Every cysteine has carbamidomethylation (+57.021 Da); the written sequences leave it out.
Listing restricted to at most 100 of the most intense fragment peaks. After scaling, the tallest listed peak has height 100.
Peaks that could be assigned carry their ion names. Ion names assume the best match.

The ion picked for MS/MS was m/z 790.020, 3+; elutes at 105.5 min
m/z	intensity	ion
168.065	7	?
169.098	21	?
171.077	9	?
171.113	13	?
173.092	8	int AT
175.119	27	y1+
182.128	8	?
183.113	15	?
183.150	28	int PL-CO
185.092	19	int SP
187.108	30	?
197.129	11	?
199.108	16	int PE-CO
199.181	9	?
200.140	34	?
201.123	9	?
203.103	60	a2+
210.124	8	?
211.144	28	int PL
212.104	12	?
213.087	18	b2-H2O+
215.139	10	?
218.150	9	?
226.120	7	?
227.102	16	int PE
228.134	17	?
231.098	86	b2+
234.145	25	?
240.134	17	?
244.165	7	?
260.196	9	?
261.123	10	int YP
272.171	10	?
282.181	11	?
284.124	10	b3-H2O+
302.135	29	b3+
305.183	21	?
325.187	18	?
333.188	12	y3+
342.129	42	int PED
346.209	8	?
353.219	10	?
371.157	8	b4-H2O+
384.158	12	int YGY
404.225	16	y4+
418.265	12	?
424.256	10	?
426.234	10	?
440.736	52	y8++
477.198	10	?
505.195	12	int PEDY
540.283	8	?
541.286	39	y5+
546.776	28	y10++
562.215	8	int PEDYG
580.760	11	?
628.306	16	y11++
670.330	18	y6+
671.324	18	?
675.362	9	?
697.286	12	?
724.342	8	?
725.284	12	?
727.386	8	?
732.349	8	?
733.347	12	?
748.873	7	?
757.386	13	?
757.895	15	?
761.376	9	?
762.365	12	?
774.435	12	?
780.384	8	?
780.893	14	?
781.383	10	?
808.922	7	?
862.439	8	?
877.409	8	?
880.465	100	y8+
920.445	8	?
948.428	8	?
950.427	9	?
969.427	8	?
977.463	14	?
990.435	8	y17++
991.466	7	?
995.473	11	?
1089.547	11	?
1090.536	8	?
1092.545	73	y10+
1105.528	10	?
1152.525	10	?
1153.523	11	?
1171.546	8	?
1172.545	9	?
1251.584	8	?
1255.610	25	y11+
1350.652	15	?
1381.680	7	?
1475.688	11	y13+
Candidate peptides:
1) TEASPEDYGYYPDPLEHATGR, probability 99%
Modified residues: none
Molecular formula: C104H146N26O38
Calculated mass: 2367.0291 Da
Explained intensity: 51%
Cleavages seen: 12 of 20
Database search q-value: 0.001
Protein match: COX5B-domain-containing protein (cox-5b, P90849)
Protein positions: 29-49
Termini: one end was not made by the enzyme

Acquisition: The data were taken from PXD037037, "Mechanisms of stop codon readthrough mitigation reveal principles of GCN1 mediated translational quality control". The study's record names Caenorhabditis elegans and Homo sapiens. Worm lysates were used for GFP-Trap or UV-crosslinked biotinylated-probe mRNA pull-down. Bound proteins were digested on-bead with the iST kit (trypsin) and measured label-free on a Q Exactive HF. Proteolytic enzyme: trypsin. Instrument used: Q Exactive HF. Fragmentation used: HCD.